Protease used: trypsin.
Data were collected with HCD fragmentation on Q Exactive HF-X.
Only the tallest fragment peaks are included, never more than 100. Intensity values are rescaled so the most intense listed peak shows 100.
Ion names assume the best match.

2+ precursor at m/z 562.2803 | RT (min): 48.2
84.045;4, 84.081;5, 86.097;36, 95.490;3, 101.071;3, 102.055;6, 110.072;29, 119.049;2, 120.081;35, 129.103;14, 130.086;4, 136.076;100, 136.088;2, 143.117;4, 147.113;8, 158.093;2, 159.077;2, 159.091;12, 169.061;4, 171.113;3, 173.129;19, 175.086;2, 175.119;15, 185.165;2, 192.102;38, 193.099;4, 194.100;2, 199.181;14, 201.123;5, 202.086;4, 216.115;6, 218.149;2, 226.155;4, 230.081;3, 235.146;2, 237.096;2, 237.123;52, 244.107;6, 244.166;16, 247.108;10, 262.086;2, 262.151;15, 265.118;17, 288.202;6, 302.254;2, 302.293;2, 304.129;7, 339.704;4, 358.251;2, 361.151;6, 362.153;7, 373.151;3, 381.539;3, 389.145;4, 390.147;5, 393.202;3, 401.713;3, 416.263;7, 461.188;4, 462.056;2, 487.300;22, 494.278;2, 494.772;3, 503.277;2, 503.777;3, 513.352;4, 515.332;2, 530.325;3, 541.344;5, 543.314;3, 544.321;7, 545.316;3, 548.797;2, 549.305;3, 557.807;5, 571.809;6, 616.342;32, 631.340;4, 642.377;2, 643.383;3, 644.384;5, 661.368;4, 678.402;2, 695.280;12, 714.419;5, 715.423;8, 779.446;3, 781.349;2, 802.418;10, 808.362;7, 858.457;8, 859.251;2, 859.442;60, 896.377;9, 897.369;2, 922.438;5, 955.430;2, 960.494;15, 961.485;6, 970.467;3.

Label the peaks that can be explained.
imm E-H2O (84.05); imm L/I (86.10); imm Q (101.07); imm E (102.06); imm Y (136.08); y1-NH3 (158.09); internal TG (159.08); imm W (159.09); y1 (175.12); internal GW-CO (216.12); a2 (237.12); internal GW (244.11); b2-H2O (247.11); b2 (265.12); y2 (288.20); b3-H2O (304.13); internal GWE (373.15); y6-NH3²⁺ (393.20); y6²⁺ (401.71); y3 (416.26); y4 (487.30); y5 (616.34); y6 (802.42); y7 (859.44); y8 (960.49)

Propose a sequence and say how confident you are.
1) YTGWEAQIR, 99%

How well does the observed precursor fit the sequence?
The theoretical m/z is 562.2802, which gives an error of +0.2 ppm.